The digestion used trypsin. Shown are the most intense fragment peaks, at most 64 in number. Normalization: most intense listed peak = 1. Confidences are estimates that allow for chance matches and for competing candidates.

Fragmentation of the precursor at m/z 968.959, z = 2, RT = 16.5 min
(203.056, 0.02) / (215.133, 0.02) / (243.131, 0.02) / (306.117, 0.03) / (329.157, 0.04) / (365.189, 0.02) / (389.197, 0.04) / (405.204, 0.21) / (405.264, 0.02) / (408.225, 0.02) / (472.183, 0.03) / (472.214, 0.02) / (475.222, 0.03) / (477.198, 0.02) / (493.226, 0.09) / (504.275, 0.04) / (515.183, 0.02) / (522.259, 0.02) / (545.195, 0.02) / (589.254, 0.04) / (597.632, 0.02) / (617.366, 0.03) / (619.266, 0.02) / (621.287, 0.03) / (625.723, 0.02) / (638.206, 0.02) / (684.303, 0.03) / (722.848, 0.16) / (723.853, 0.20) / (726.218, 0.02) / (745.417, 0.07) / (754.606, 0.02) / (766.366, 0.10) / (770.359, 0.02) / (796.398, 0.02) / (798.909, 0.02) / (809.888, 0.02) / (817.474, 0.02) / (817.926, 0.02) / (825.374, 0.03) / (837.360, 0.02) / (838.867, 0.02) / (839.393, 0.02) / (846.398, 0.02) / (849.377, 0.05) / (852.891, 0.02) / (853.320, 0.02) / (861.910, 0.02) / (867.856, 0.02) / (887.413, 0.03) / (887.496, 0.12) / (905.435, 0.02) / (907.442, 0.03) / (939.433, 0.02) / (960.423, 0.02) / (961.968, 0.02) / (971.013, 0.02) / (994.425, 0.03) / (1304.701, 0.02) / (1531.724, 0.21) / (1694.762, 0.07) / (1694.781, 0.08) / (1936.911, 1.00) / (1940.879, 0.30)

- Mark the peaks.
  b2 = 243.131 | y3 = 405.204 | b4-H2O = 475.222 | int YSPE = 477.198 | b4 = 493.226 | y4 = 504.275 | y5 = 617.366 | y13²⁺ = 722.848 | y6 = 745.417 | y14²⁺ = 766.366 | y15-NH3²⁺ = 839.393 | y8 = 887.496 | y14 = 1531.724 | y15 = 1694.781 | parent = 1936.911

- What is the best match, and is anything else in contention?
  ELYSPEEDSAAQLVTER, probability 0.99

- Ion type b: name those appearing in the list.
  b2 and b4.

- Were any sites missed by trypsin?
  None were missed.

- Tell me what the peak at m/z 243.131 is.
  m/z 243.131: b2, the first 2 residues (EL), charge 1+.

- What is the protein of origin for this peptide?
  Vacuolar arginine/histidine antiporter YPQ2 (YPQ2, Q06328), residues 291 to 307.